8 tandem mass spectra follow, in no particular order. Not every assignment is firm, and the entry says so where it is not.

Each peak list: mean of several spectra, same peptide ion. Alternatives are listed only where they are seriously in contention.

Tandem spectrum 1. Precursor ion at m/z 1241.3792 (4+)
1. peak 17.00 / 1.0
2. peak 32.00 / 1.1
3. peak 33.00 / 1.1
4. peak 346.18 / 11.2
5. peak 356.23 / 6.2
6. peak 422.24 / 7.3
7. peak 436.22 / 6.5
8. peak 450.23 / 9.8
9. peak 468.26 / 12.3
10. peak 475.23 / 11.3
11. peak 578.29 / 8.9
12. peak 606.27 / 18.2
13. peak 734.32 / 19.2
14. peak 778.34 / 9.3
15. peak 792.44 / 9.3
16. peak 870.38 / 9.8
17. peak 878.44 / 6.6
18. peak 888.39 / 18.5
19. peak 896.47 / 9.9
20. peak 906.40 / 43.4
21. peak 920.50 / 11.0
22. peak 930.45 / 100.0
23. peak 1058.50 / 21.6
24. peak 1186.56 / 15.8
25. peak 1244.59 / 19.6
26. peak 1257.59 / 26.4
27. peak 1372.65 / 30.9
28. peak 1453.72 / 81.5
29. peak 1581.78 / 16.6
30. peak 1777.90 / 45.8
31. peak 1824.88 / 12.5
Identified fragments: y3 at 346.18 | internal PVQP at 422.24 | y4 at 475.23 | y5 at 606.27 | y6 at 734.32 | b8 at 778.34 | b9-H2O at 888.39 | b9 at 906.40 | y8 at 930.45 | y9 at 1058.50 | y10 at 1186.56 | b12 at 1244.59 | y11 at 1257.59 | b13 at 1372.65 | y13 at 1453.72 | y14 at 1581.78 | y16 at 1777.90 | b17 at 1824.88
Peptide call: MGTTSTAQQPQIQPVQQPQIQATQQPQIQPVQPVAQQPVQMENGR 0.90
Modified residues: none
Chemical formula: C210H345N65O70S2

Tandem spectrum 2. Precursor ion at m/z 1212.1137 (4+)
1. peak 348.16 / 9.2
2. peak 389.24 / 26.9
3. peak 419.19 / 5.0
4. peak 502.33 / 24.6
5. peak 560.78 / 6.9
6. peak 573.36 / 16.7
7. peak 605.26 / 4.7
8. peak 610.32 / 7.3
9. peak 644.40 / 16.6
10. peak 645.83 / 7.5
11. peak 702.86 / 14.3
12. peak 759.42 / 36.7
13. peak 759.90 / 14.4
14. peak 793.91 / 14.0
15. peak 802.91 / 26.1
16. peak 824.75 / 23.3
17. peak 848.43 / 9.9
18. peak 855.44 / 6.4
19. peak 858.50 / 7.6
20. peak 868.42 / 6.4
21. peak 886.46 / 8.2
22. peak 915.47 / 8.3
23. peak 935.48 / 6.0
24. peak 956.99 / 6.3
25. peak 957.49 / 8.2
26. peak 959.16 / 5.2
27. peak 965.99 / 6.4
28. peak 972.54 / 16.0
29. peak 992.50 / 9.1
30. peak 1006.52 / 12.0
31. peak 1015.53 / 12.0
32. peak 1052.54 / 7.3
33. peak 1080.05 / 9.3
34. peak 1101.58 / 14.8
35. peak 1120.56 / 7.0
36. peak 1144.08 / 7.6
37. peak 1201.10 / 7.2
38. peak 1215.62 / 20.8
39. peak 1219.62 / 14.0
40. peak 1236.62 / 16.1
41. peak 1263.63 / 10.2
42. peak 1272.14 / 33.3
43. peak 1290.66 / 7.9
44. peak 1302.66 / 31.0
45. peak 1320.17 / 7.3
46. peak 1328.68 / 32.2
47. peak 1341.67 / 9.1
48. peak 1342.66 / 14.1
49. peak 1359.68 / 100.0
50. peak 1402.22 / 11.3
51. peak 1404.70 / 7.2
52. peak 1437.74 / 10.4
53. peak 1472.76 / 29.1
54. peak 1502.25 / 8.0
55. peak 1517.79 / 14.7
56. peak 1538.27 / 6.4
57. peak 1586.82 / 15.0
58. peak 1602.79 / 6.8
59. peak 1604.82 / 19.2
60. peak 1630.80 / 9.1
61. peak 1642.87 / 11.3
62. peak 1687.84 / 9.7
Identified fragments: internal FAE at 348.16 | y3 at 389.24 | internal FAEA at 419.19 | y4 at 502.33 | b9(2+) at 560.78 | y5 at 573.36 | b10(2+) at 610.32 | y6 at 644.40 | b11(2+) at 645.83 | b12(2+) at 702.86 | b14-H2O(2+) at 793.91 | b14(2+) at 802.91 | b22(3+) at 824.75 | b23(3+) at 848.43 | b7 at 855.44 | y8 at 858.50 | y17(2+) at 886.46 | b16(2+) at 915.47 | b17-H2O(2+) at 956.99 | b17-NH3(2+) at 957.49 | b17(2+) at 965.99 | y9 at 972.54 | b8 at 992.50 | b18-H2O(2+) at 1006.52 | b18(2+) at 1015.53 | b19(2+) at 1080.05 | y10 at 1101.58 | b9 at 1120.56 | b20(2+) at 1144.08 | b21(2+) at 1201.10 | y11 at 1215.62 | b10 at 1219.62 | b22(2+) at 1236.62 | b23-NH3(2+) at 1263.63 | b23(2+) at 1272.14 | b11 at 1290.66 | y12 at 1302.66 | b24-NH3(2+) at 1320.17 | b24(2+) at 1328.68 | y13-H2O at 1341.67 | y13-NH3 at 1342.66 | y13 at 1359.68 | b25(2+) at 1402.22 | b12 at 1404.70 | b26(2+) at 1437.74 | y14 at 1472.76 | b27(2+) at 1502.25 | b13 at 1517.79 | b14-H2O at 1586.82 | b14 at 1604.82 | b30(2+) at 1630.80 | y16 at 1642.87
Peptide call: LQEHFTVHQVANLSPQTVEQNAAIFAEAEGLLGSNENVDAALLEK 0.99
Modified residues: none
Chemical formula: C212H334N58O72

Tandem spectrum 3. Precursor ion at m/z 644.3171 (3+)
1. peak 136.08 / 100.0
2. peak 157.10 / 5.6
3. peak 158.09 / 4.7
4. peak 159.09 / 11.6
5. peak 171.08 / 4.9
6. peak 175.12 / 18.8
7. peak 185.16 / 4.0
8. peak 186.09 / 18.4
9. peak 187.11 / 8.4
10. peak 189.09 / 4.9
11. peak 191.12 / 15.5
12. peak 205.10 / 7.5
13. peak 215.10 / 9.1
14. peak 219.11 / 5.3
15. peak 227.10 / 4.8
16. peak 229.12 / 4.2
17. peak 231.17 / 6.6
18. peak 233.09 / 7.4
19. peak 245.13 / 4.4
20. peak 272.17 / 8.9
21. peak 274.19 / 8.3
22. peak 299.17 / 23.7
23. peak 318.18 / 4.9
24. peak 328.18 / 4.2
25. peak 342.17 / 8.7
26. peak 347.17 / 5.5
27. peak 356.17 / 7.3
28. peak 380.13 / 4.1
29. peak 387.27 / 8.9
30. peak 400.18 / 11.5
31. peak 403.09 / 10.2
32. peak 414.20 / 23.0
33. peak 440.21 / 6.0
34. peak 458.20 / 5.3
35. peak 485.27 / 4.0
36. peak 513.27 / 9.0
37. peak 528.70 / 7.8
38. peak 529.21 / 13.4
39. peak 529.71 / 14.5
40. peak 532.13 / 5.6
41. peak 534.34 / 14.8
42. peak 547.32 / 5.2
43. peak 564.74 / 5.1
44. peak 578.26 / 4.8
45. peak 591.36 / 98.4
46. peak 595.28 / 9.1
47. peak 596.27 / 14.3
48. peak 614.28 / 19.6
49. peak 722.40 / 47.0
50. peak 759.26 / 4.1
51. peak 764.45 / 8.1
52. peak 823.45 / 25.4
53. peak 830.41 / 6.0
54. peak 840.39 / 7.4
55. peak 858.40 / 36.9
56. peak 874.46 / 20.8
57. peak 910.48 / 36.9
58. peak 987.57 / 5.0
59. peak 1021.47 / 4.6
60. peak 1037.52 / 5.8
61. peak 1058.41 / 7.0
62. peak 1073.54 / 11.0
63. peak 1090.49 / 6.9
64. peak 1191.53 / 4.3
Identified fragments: imm. Y at 136.08 | y1-NH3 at 158.09 | internal ST-H2O at 171.08 | y1 at 175.12 | internal ST at 189.09 | internal GF at 205.10 | internal TM at 233.09 | internal PF at 245.13 | y2 at 274.19 | internal GFL at 318.18 | y3 at 387.27 | b4 at 440.21 | y4 at 534.34 | y5 at 591.36 | b6-H2O at 596.27 | b6 at 614.28 | y6 at 722.40 | y7 at 823.45 | a8 at 830.41 | b8-H2O at 840.39 | b8 at 858.40 | y8 at 910.48 | b9 at 1021.47 | y9 at 1073.54 | b10-H2O at 1090.49 | b11-H2O at 1191.53
Peptide call: LPNN[Deamidated]SSPFYSTMGFLVR 0.55; else LPN[Deamidated]NSSPFYSTMGFLVR 0.45
Positional isomers that this scan does not fully resolve.

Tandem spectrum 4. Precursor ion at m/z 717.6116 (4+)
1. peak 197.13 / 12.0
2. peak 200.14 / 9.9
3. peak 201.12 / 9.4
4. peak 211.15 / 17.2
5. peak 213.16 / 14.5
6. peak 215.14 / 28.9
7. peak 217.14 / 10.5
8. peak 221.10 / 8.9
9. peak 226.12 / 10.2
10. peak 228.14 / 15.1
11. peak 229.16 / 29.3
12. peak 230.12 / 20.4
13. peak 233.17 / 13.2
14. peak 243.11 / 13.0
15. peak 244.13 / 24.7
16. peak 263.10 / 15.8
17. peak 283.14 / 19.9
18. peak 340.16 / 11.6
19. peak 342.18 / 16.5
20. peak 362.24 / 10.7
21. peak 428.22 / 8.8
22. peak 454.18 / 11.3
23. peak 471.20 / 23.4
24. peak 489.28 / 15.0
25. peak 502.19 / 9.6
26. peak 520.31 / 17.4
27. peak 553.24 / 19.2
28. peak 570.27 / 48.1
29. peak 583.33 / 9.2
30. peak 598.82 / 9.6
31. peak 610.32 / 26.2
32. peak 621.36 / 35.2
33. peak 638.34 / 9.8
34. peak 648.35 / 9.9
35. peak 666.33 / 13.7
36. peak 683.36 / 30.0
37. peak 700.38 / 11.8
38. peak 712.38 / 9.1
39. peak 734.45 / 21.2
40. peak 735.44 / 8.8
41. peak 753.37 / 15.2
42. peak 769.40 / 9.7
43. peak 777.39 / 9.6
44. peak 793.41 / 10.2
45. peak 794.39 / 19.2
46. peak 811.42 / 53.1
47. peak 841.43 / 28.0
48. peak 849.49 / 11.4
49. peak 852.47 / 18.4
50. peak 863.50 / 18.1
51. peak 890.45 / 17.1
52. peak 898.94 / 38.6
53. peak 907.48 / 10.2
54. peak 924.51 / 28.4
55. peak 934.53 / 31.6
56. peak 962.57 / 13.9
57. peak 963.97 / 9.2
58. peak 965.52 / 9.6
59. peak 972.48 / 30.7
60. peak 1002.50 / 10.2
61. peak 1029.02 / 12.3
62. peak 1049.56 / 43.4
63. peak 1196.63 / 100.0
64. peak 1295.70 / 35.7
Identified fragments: internal IT-H2O at 197.13 | internal QV-CO at 200.14 | internal VL at 213.16 | internal IT at 215.14 | internal QV at 228.14 | internal NQ at 243.11 | internal FD at 263.10 | internal PGQ at 283.14 | internal GPGQ at 340.16 | internal NQV at 342.18 | y3 at 362.24 | b5-NH3 at 454.18 | b5 at 471.20 | y5 at 520.31 | b6-NH3 at 553.24 | b6 at 570.27 | y11(2+) at 598.82 | y6 at 621.36 | y12(2+) at 648.35 | b7-NH3 at 666.33 | b7 at 683.36 | y13(2+) at 712.38 | y7 at 734.45 | y7 13C at 735.44 | y14(2+) at 769.40 | b8-H2O at 793.41 | b8-NH3 at 794.39 | b8 at 811.42 | y16(2+) at 841.43 | y8 at 863.50 | y17(2+) at 898.94 | b9-NH3 at 907.48 | b9 at 924.51 | y9 at 934.53 | y18-NH3(2+) at 963.97 | y18(2+) at 972.48 | y19(2+) at 1029.02 | y10 at 1049.56 | y11 at 1196.63 | y12 at 1295.70
Peptide call: MGPGQVLQLFDGSNQVFDAEITSASKK 0.99
Modified residues: none
Chemical formula: C125H199N33O42S

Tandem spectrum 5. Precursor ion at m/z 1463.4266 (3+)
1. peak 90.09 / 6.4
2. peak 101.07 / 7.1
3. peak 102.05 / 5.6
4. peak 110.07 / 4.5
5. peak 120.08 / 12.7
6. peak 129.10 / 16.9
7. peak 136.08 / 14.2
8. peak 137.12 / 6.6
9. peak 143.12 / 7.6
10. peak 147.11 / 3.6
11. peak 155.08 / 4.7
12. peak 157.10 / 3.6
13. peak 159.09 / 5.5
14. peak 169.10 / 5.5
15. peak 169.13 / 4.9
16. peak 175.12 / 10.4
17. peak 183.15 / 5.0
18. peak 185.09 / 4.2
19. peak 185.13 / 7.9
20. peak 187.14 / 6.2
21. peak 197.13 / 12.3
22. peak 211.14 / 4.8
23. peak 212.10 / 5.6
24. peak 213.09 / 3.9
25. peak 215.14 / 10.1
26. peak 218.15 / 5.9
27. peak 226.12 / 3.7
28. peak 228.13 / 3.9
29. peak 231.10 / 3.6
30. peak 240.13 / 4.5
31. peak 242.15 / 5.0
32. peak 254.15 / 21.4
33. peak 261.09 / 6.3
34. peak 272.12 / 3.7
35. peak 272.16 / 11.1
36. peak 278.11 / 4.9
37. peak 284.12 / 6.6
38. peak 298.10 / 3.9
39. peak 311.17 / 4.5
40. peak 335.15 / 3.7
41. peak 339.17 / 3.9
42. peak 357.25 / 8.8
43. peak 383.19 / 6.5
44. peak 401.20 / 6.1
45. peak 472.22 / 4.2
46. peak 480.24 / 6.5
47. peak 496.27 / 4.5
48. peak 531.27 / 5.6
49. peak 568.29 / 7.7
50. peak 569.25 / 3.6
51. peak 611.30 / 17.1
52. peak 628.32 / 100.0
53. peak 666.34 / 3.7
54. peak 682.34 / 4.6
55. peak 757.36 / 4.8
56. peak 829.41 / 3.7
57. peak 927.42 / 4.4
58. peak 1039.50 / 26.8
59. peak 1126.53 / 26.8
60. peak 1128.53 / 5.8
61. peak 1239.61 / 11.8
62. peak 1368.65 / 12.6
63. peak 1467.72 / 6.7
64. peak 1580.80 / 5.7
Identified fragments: imm. Q at 101.07 | imm. E at 102.05 | internal GV-CO at 129.10 | internal GV at 157.10 | y1 at 175.12 | internal SP at 185.09 | internal AL at 185.13 | a2 at 187.14 | b2-H2O at 197.13 | internal PN at 212.10 | b2 at 215.14 | internal AGV at 228.13 | internal QL at 242.15 | b3-H2O at 254.15 | internal GVD at 272.12 | b3 at 272.16 | y2 at 335.15 | internal TGLE at 401.20 | b5-H2O at 496.27 | y4 at 531.27 | y5-NH3 at 611.30 | y5 at 628.32 | b7-H2O at 682.34 | y6 at 757.36 | y9 at 1039.50 | y10 at 1126.53 | y11 at 1239.61 | y12 at 1368.65 | y13 at 1467.72 | y14 at 1580.80
Peptide call: LTGLEGEQLGIVSLREALEKAEEAGVDLVEISPNAEPPVC[Carbamidomethyl]R 0.90
Modified residues: carbamidomethylation on C40
Chemical formula: C189H315N51O66S

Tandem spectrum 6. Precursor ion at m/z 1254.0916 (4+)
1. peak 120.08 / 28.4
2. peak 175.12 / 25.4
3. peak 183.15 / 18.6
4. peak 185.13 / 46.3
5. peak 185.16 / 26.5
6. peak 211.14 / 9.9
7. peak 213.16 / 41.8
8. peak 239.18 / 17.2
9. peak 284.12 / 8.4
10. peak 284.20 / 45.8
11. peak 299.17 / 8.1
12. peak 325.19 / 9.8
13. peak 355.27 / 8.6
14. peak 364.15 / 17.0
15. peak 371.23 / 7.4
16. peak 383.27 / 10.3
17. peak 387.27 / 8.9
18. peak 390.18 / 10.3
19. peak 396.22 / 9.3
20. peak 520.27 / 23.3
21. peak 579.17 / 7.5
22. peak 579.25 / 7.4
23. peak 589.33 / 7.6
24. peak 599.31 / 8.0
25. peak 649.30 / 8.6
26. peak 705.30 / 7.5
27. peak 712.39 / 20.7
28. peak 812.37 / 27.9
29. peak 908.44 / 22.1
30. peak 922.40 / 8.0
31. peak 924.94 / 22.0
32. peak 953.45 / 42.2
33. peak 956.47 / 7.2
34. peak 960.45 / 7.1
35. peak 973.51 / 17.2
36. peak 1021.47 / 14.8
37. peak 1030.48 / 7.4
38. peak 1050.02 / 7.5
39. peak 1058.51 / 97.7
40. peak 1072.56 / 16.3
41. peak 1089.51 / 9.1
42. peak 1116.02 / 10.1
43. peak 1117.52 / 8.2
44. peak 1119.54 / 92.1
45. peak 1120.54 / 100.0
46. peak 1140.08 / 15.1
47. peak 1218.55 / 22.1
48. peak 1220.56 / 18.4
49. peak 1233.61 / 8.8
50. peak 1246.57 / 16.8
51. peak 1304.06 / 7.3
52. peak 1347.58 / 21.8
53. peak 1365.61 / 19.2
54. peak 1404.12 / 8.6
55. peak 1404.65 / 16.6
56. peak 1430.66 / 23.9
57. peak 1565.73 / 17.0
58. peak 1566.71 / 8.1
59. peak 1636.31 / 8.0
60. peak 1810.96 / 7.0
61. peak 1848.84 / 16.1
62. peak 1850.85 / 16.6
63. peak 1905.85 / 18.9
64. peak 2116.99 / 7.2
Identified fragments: imm. F at 120.08 | y1 at 175.12 | internal PI-CO at 183.15 | a2 at 185.16 | internal PI at 211.14 | b2 at 213.16 | internal PGE at 284.12 | internal IGPG at 325.19 | internal TFD at 364.15 | y4 at 520.27 | y5 at 649.30 | b7 at 712.39 | y6 at 812.37 | y16(2+) at 924.94 | y17(2+) at 953.45 | b9-NH3 at 956.47 | b9 at 973.51 | y8 at 1030.48 | y19-NH3(2+) at 1050.02 | y19(2+) at 1058.51 | b10 at 1072.56 | y20(2+) at 1116.02 | y9 at 1117.52 | y10 at 1218.55 | y33(3+) at 1233.61 | y22(2+) at 1246.57 | y23(2+) at 1304.06 | y24(2+) at 1347.58 | y11 at 1365.61 | y25(2+) at 1404.12 | y13 at 1565.73 | y13 13C at 1566.71 | y16 at 1848.84 | y17 at 1905.85
Peptide call: LVIDDGVNFVN[Deamidated]QTSQTFDVIISDC[Carbamidomethyl]TDPIGPGESLFTSAFYEGC[Carbamidomethyl]KR 0.95
Modified residues: deamidation on N11, carbamidomethylation on C24 and carbamidomethylation on C43
Chemical formula: C220H334N54O76S2

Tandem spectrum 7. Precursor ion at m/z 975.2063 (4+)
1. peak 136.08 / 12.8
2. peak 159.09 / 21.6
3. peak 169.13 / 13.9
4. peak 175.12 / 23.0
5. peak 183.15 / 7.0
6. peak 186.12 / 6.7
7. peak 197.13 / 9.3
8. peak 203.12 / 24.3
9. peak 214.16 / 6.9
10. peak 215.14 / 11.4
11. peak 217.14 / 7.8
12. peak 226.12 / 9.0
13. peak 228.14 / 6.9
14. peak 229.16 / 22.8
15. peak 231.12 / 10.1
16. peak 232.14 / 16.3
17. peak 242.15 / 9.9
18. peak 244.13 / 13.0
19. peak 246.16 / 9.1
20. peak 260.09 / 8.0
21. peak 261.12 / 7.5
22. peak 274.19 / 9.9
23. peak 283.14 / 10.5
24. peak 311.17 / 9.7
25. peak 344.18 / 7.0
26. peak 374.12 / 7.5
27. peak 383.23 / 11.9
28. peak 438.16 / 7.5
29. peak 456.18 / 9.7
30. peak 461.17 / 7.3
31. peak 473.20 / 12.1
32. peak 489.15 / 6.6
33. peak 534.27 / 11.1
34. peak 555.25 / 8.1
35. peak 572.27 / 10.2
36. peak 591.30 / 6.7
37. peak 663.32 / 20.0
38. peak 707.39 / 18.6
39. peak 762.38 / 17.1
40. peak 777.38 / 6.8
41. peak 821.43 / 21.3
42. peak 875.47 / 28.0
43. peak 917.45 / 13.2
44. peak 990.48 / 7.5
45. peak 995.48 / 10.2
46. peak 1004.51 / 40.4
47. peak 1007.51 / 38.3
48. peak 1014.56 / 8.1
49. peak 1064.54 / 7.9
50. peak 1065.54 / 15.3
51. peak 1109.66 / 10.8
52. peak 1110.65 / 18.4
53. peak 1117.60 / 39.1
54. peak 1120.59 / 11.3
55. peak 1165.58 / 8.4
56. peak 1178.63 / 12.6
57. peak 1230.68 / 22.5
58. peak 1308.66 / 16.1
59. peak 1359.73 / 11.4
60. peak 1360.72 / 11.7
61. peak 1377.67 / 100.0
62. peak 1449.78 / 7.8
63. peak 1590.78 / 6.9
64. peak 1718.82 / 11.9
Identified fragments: imm. Y at 136.08 | imm. W at 159.09 | y1 at 175.12 | a2 at 217.14 | internal VAA at 242.15 | y2 at 246.16 | internal NPA at 283.14 | y7 at 707.39 | y8 at 821.43 | y9-NH3 at 990.48 | y9 at 1007.51 | y10 at 1120.59 | y12 at 1308.66
Peptide call: LMPN[Deamidated]VAAFNSDNPANPYMEGEVNLGMIWNGSAFVAR 0.10; else LMPNVAAFNSDN[Deamidated]PANPYMEGEVNLGMIWNGSAFVAR 0.10; else LMPNVAAFN[Deamidated]SDNPANPYMEGEVNLGMIWNGSAFVAR 0.10; else LMPNVAAFNSDNPAN[Deamidated]PYMEGEVNLGMIWNGSAFVAR 0.10
Positional isomers that this scan does not fully resolve.

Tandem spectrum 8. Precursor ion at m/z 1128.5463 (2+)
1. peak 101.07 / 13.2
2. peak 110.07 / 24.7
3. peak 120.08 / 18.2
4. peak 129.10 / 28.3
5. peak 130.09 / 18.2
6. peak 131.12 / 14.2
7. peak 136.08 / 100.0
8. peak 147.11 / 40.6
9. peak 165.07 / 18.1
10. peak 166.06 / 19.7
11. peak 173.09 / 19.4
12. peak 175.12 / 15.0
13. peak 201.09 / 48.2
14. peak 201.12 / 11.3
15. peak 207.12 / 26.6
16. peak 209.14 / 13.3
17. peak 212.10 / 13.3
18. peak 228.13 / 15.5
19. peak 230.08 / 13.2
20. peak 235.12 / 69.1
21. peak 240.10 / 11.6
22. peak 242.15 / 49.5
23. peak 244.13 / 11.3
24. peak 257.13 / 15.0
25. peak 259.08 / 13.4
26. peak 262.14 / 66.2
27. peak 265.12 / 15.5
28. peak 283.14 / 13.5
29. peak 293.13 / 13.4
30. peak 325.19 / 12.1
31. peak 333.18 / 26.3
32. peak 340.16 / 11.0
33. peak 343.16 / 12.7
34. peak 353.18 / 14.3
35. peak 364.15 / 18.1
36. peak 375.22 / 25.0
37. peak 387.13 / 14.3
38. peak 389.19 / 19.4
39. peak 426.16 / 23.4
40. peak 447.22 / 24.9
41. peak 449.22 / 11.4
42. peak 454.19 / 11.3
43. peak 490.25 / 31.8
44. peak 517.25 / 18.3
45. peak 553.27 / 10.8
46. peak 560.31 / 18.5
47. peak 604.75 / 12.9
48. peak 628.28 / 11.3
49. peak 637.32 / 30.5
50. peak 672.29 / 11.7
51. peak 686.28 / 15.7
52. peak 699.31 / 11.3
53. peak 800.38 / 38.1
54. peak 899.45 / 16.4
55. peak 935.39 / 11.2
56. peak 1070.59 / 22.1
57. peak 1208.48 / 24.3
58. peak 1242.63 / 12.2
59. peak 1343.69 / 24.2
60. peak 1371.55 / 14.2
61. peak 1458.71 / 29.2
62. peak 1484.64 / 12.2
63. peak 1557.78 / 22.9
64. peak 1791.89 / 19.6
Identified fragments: imm. Q at 101.07 | imm. F at 120.08 | y1-H2O at 129.10 | y1-NH3 at 130.09 | imm. Y at 136.08 | y1 at 147.11 | b2 at 242.15 | y2-H2O at 244.13 | y2 at 262.14 | b3-CH4SO at 325.19 | y3 at 375.22 | b3 at 389.19 | internal YFD at 426.16 | y4 at 490.25 | b4 at 517.25 | b5-NH3 at 628.28 | y5 at 637.32 | y6 at 800.38 | y7 at 899.45
Peptide call: LQM[Oxidation]QQLQQN[Deamidated]N[Deamidated]IVYFDLDK 0.99
Modified residues: oxidation on M3, deamidation on N9 and deamidation on N10
Chemical formula: C99H154N24O34S

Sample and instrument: Sample organism: Escherichia coli. Fragmentation method: HCD.